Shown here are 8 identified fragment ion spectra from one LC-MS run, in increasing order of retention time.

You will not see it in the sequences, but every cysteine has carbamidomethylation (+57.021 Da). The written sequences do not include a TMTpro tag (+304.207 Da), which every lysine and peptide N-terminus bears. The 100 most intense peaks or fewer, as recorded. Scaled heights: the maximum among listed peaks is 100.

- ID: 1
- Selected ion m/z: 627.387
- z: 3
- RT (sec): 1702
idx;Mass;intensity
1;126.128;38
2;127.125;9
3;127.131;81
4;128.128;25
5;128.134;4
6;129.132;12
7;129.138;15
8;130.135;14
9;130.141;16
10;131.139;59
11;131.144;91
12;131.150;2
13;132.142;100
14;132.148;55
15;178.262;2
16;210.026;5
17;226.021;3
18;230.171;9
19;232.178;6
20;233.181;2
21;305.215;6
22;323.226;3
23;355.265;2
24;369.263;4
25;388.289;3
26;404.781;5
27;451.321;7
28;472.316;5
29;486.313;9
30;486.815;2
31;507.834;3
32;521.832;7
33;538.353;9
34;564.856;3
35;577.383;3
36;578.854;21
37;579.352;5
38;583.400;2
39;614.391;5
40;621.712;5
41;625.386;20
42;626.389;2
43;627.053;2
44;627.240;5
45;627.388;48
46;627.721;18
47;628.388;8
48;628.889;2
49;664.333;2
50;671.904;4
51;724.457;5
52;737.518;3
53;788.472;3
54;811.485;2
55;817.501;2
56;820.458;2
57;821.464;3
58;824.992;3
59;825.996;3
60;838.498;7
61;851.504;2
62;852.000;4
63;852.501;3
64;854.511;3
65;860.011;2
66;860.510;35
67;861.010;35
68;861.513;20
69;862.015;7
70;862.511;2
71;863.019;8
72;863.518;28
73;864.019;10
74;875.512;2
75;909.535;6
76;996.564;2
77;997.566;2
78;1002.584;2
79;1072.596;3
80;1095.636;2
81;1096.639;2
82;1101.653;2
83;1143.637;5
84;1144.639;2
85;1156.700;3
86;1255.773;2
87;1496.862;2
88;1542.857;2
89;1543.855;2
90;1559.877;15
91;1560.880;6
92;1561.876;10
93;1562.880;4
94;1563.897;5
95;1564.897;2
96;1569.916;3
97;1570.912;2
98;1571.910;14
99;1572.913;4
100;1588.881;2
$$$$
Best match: KAYANVSSK (confidence 99%)
What each peak is: 132.142 -> reporter, 131.144 -> reporter, 127.131 -> reporter, 131.139 -> reporter, 132.148 -> reporter, 627.388 -> precursor 3+, 126.128 -> reporter, 128.128 -> reporter, 578.854 -> b5 2+, 625.386 -> y3, 627.721 -> precursor 3+ M+1, 130.141 -> reporter, 129.138 -> reporter, 130.135 -> reporter, 129.132 -> reporter, 127.125 -> reporter, 538.353 -> y2, 486.313 -> b3 2+, 521.832 -> b4 2+, 838.498 -> y5, 451.321 -> y1, 909.535 -> y6, 305.215 -> tag ion, 1143.637 -> y8, 724.457 -> y4, 404.781 -> b2 2+, 579.352 -> b5 2+ M+1, 621.712 -> precursor-NH3 3+, 369.263 -> b1 2+, 671.904 -> b7 2+, 128.134 -> reporter, 1072.596 -> y7, 821.464 -> y5-NH3, 737.518 -> b1, 1156.700 -> b5, 1255.773 -> b6, 1144.639 -> y8 M+1, 626.389 -> y3 M+1, 131.150 -> reporter, 486.815 -> b3 2+ M+1

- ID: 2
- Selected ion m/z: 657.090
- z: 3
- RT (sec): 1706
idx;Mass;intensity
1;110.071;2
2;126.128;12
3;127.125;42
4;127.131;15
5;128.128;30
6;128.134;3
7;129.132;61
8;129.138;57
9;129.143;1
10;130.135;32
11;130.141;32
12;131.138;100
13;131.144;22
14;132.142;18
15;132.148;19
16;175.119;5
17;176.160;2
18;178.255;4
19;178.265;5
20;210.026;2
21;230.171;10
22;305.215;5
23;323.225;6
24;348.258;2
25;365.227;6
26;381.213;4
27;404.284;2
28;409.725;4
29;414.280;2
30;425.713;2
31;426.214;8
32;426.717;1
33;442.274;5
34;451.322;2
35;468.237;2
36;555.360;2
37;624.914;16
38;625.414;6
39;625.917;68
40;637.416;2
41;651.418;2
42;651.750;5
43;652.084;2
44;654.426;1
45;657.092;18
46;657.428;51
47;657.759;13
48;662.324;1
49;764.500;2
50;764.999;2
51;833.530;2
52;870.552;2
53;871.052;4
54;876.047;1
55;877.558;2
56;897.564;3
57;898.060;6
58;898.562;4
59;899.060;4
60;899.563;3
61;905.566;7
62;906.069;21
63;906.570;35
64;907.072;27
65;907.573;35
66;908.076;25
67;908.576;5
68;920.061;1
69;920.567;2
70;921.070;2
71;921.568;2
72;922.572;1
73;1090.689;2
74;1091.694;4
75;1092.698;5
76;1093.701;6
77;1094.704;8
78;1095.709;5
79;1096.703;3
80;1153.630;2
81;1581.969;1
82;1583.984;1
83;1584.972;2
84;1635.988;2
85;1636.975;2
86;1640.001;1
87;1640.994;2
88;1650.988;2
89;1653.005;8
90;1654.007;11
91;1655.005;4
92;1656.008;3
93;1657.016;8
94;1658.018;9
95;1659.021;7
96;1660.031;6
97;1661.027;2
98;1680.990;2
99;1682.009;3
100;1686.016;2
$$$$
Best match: HIVKEFKR (confidence 90%)
What each peak is: 131.138 -> reporter, 129.132 -> reporter, 129.138 -> reporter, 127.125 -> reporter, 130.135 -> reporter, 130.141 -> reporter, 128.128 -> reporter, 131.144 -> reporter, 132.148 -> reporter, 132.142 -> reporter, 657.092 -> precursor 3+, 127.131 -> reporter, 126.128 -> reporter, 898.060 -> b7 2+, 651.750 -> precursor-NH3 3+ M+1, 175.119 -> y1, 442.274 -> b1, 305.215 -> tag ion, 898.562 -> b7 2+ M+1, 899.060 -> b7 2+ M+2, 128.134 -> reporter, 899.563 -> b7 2+ M+3, 651.418 -> precursor-NH3 3+, 555.360 -> b2, 652.084 -> precursor-NH3 3+ M+2, 764.500 -> y7 2+, 414.280 -> a1, 764.999 -> y7 2+ M+1, 110.071 -> immonium H, 654.426 -> b3, 129.143 -> reporter

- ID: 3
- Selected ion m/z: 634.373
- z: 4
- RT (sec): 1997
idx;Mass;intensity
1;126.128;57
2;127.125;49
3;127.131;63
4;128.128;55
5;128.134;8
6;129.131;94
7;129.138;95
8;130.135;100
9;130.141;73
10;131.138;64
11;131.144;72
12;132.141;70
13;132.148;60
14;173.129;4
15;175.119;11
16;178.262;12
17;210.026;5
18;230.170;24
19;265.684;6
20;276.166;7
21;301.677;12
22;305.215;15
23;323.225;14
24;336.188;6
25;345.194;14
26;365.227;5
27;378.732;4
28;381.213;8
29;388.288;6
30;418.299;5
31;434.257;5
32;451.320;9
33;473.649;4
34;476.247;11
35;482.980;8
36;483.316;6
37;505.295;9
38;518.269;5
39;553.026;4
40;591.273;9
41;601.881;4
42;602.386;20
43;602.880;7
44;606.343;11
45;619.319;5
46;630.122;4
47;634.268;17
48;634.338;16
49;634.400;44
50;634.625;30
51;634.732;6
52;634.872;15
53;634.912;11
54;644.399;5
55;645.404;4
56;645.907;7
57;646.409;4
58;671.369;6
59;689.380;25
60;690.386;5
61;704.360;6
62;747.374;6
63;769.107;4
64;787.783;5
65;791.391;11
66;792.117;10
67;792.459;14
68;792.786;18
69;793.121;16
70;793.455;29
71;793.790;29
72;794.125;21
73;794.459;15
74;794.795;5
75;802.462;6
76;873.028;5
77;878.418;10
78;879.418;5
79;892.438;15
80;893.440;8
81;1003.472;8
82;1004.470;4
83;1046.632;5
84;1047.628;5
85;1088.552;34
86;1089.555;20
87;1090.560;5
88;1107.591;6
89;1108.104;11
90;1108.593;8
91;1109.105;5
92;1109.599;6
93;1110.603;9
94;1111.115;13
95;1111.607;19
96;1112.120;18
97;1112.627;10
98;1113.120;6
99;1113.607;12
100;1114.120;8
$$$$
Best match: KNYKPIMQTTGNAR (confidence 99%)
What each peak is: 130.135 -> reporter, 129.138 -> reporter, 129.131 -> reporter, 130.141 -> reporter, 131.144 -> reporter, 132.141 -> reporter, 131.138 -> reporter, 127.131 -> reporter, 132.148 -> reporter, 126.128 -> reporter, 128.128 -> reporter, 127.125 -> reporter, 1088.552 -> y10, 1089.555 -> y10 M+1, 305.215 -> tag ion, 175.119 -> y1, 878.418 -> y8, 482.980 -> b4 3+, 128.134 -> reporter, 747.374 -> y7, 483.316 -> b4 3+ M+1, 1090.560 -> y10 M+2, 619.319 -> y6, 879.418 -> y8 M+1, 518.269 -> y5, 553.026 -> b6 3+, 630.122 -> precursor-NH3 4+

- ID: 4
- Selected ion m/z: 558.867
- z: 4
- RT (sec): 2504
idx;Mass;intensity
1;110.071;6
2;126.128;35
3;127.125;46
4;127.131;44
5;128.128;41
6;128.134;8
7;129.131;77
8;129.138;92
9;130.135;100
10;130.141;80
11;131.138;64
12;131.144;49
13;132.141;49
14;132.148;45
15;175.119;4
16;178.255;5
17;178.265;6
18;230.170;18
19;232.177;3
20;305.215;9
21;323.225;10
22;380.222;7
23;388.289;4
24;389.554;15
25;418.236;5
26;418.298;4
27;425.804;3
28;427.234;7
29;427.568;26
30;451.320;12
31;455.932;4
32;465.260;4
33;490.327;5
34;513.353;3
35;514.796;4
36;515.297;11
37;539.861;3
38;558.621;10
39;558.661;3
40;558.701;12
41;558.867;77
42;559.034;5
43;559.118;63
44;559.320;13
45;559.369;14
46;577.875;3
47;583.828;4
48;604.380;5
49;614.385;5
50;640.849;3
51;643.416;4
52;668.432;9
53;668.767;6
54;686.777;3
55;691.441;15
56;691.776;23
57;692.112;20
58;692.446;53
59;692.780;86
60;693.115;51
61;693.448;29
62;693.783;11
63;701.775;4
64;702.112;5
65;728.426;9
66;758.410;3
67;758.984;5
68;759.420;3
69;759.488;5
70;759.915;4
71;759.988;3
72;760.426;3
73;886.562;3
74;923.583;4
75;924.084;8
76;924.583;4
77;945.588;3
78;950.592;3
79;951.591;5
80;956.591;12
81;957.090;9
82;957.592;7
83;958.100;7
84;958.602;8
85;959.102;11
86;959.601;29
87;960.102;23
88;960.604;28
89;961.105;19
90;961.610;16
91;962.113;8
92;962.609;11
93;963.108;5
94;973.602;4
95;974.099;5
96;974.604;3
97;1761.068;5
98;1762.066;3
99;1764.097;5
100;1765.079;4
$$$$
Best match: LKEVEAAKK (confidence 90%)
What each peak is: 130.135 -> reporter, 129.138 -> reporter, 130.141 -> reporter, 558.867 -> precursor 4+, 129.131 -> reporter, 131.138 -> reporter, 559.118 -> precursor 4+ M+1, 131.144 -> reporter, 132.141 -> reporter, 127.125 -> reporter, 132.148 -> reporter, 127.131 -> reporter, 128.128 -> reporter, 126.128 -> reporter, 559.369 -> precursor 4+ M+2, 451.320 -> y1, 305.215 -> tag ion, 128.134 -> reporter, 604.380 -> b5 2+, 490.327 -> b3 2+, 418.298 -> b1, 425.804 -> b2 2+, 513.353 -> y4 2+, 577.875 -> y5 2+, 539.861 -> b4 2+

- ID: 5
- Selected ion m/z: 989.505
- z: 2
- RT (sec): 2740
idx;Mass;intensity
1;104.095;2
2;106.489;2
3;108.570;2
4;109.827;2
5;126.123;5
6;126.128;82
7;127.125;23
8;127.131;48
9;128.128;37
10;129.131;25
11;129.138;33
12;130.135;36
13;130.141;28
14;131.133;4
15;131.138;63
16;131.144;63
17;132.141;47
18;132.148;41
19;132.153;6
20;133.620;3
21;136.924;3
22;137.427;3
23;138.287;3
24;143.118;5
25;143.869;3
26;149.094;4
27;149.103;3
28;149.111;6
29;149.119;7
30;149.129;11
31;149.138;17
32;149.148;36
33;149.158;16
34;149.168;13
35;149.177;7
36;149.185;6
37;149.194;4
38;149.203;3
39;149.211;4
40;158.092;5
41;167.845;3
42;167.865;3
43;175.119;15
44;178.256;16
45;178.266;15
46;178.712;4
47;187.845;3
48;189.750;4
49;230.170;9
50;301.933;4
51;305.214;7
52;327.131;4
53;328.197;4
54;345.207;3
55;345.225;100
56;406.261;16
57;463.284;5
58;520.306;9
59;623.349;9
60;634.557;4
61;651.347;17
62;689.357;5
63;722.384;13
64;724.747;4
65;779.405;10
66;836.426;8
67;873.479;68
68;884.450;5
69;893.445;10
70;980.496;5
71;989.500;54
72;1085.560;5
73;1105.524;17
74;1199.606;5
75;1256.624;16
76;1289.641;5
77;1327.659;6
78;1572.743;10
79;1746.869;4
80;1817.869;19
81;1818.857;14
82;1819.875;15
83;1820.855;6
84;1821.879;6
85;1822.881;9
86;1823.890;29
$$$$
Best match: TGGMAGGGPDALQTDGLR (confidence 99%)
What each peak is: 345.225 -> y3, 126.128 -> reporter, 873.479 -> y8, 131.144 -> reporter, 131.138 -> reporter, 989.500 -> precursor 2+, 127.131 -> reporter, 132.141 -> reporter, 132.148 -> reporter, 128.128 -> reporter, 130.135 -> reporter, 129.138 -> reporter, 130.141 -> reporter, 129.131 -> reporter, 127.125 -> reporter, 1105.524 -> b10, 651.347 -> b4, 1256.624 -> y13, 406.261 -> b1, 175.119 -> y1, 722.384 -> b5, 893.445 -> b8, 779.405 -> b6, 1572.743 -> y17, 520.306 -> b3, 623.349 -> a4, 836.426 -> b7, 305.214 -> tag ion, 1327.659 -> y14, 132.153 -> reporter, 463.284 -> b2, 1289.641 -> b12, 126.123 -> reporter, 158.092 -> y1-NH3, 980.496 -> precursor-H2O 2+, 689.357 -> y6, 1085.560 -> y10, 1199.606 -> y12, 131.133 -> reporter, 328.197 -> y3-NH3, 327.131 -> internal-GGPD

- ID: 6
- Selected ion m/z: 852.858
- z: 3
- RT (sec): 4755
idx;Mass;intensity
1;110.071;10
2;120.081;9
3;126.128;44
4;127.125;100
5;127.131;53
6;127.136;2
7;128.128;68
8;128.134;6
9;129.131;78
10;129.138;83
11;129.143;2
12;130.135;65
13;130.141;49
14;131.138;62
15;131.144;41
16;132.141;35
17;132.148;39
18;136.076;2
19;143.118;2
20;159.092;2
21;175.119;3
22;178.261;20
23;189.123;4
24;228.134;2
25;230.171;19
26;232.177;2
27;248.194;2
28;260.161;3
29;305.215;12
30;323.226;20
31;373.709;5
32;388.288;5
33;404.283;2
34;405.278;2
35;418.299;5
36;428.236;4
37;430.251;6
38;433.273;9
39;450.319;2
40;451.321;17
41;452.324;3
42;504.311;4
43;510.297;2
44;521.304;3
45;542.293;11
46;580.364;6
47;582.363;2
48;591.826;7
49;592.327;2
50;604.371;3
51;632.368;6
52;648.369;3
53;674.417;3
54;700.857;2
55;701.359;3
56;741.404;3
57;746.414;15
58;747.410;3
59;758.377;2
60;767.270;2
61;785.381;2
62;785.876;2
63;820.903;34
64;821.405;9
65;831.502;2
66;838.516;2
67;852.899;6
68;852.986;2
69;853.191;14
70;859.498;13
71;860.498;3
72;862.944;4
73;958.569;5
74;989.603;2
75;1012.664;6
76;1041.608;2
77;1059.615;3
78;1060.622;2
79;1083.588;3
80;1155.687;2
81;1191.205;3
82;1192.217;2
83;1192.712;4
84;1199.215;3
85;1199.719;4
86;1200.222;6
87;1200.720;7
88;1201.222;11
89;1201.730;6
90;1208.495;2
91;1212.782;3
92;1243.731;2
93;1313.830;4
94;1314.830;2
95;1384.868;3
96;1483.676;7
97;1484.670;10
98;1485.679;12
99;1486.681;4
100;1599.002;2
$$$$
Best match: QAQNIVTLATSIKEK (confidence 99%)
What each peak is: 127.125 -> reporter, 129.138 -> reporter, 129.131 -> reporter, 128.128 -> reporter, 130.135 -> reporter, 131.138 -> reporter, 127.131 -> reporter, 130.141 -> reporter, 126.128 -> reporter, 131.144 -> reporter, 132.148 -> reporter, 132.141 -> reporter, 451.321 -> y1, 746.414 -> b4, 859.498 -> b5, 305.215 -> tag ion, 433.273 -> b1, 128.134 -> reporter, 580.364 -> y2, 632.368 -> b3, 1012.664 -> y3, 958.569 -> b6, 504.311 -> b2, 1313.830 -> y6, 452.324 -> y1 M+1, 860.498 -> b5 M+1, 604.371 -> a3, 1212.782 -> y5, 1059.615 -> b7, 1384.868 -> y7, 129.143 -> reporter, 831.502 -> a5, 1599.002 -> y9, 1314.830 -> y6 M+1, 1041.608 -> b7-H2O, 1060.622 -> b7 M+1, 1243.731 -> b9, 405.278 -> a1, 127.136 -> reporter

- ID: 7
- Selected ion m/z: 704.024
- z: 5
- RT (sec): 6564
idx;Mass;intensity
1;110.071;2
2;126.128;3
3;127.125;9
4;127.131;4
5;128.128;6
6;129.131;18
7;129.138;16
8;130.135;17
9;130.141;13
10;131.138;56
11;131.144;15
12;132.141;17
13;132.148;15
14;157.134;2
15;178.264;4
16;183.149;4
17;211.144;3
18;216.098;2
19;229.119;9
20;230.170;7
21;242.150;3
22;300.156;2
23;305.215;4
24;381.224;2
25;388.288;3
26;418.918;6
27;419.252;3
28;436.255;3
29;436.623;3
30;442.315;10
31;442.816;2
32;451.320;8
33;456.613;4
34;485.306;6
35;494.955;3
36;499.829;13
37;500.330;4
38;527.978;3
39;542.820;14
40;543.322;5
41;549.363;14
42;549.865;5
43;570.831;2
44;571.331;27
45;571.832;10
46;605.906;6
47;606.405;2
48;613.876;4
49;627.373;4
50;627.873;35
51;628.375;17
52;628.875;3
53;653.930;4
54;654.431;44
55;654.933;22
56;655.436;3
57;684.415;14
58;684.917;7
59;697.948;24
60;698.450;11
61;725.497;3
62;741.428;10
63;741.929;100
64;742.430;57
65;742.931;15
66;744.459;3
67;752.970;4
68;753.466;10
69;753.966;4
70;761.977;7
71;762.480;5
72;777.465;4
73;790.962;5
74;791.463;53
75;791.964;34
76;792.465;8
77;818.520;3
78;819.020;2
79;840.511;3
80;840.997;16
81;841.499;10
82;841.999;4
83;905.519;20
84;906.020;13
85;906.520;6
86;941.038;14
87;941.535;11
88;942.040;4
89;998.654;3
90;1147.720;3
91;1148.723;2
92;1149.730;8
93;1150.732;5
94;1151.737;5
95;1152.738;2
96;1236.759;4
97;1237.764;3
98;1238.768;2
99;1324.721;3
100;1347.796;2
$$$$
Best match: MTKDGLLDVVEALQSPLVDKK (confidence 99%)
What each peak is: 741.929 -> b8 2+, 742.430 -> b8 2+ M+1, 131.138 -> reporter, 791.463 -> b9 2+, 654.431 -> y6 2+, 627.873 -> b6 2+, 791.964 -> b9 2+ M+1, 571.331 -> b5 2+, 697.948 -> y7 2+, 654.933 -> y6 2+ M+1, 905.519 -> b11 2+, 129.131 -> reporter, 628.375 -> b6 2+ M+1, 132.141 -> reporter, 130.135 -> reporter, 129.138 -> reporter, 840.997 -> b10 2+, 131.144 -> reporter, 742.931 -> b8 2+ M+2, 132.148 -> reporter, 549.363 -> y4 2+, 941.038 -> b12 2+, 684.415 -> b7 2+, 542.820 -> b4 2+, 906.020 -> b11 2+ M+1, 499.829 -> y3 2+, 130.141 -> reporter, 698.450 -> y7 2+ M+1, 941.535 -> b12 2+ M+1, 442.315 -> y2 2+, 571.832 -> b5 2+ M+1, 841.499 -> b10 2+ M+1, 753.466 -> y8-NH3 2+, 127.125 -> reporter, 229.119 -> internal-LD, 451.320 -> y1, 792.465 -> b9 2+ M+2, 684.917 -> b7 2+ M+1, 761.977 -> y8 2+, 605.906 -> y5 2+, 485.306 -> b3 2+, 128.128 -> reporter, 906.520 -> b11 2+ M+2, 549.865 -> y4 2+ M+1, 762.480 -> y8 2+ M+1, 543.322 -> b4 2+ M+1, 753.966 -> y8-NH3 2+ M+1, 127.131 -> reporter, 305.215 -> tag ion, 500.330 -> y3 2+ M+1, 841.999 -> b10 2+ M+2, 942.040 -> b12 2+ M+2, 752.970 -> y8-H2O 2+, 183.149 -> internal-PL-CO, 211.144 -> internal-PL, 436.623 -> y6 3+, 655.436 -> y6 2+ M+2, 628.875 -> b6 2+ M+2, 998.654 -> y3, 818.520 -> y9 2+, 436.255 -> b1, 242.150 -> internal-LQ, 126.128 -> reporter, 442.816 -> y2 2+ M+1, 216.098 -> internal-QS, 606.405 -> y5 2+ M+1, 300.156 -> internal-VEA, 819.020 -> y9 2+ M+1

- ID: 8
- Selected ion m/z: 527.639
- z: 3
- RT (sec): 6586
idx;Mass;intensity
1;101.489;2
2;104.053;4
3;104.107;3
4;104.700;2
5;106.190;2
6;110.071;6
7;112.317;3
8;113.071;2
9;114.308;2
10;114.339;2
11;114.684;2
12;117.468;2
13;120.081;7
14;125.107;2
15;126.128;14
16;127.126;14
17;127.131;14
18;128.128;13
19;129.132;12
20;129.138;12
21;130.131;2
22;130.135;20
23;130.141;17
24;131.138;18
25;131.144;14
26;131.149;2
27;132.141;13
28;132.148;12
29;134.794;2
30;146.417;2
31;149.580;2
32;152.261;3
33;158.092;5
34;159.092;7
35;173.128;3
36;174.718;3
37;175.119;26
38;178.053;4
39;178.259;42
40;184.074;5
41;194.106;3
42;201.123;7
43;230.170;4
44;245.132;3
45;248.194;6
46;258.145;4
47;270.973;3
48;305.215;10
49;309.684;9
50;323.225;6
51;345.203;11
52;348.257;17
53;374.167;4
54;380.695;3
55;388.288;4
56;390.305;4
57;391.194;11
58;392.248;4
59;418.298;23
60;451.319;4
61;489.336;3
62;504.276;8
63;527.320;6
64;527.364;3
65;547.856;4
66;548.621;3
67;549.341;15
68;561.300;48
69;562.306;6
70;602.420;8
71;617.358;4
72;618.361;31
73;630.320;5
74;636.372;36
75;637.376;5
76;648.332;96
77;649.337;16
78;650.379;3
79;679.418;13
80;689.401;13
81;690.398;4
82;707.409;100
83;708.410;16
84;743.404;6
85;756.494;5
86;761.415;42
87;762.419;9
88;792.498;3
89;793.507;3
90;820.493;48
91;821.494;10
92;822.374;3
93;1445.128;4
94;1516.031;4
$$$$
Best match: LMSALLSGLTDR (confidence 99%)
What each peak is: 707.409 -> b4, 648.332 -> y6, 820.493 -> b5, 561.300 -> y5, 761.415 -> y7, 636.372 -> b3, 618.361 -> b3-H2O, 175.119 -> y1, 418.298 -> b1, 130.135 -> reporter, 131.138 -> reporter, 130.141 -> reporter, 708.410 -> b4 M+1, 649.337 -> y6 M+1, 549.341 -> b2, 127.131 -> reporter, 126.128 -> reporter, 127.126 -> reporter, 131.144 -> reporter, 132.141 -> reporter, 679.418 -> a4, 689.401 -> b4-H2O, 128.128 -> reporter, 129.132 -> reporter, 129.138 -> reporter, 132.148 -> reporter, 391.194 -> y3, 305.215 -> tag ion, 821.494 -> b5 M+1, 762.419 -> y7 M+1, 504.276 -> y4, 201.123 -> internal-LS, 743.404 -> y7-H2O, 562.306 -> y5 M+1, 637.376 -> b3 M+1, 158.092 -> y1-NH3, 630.320 -> y6-H2O, 374.167 -> y3-NH3, 258.145 -> internal-LSG, 390.305 -> a1, 104.053 -> immonium M, 792.498 -> a5, 173.128 -> internal-LS-CO, 793.507 -> a5 M+1, 131.149 -> reporter, 130.131 -> reporter

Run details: The sample analysed here came from Mus musculus. Recorded for this sample: material: heart. Enzymatic digestion was performed using trypsin. Precursors were fragmented using HCD; instrument: Orbitrap Fusion Lumos.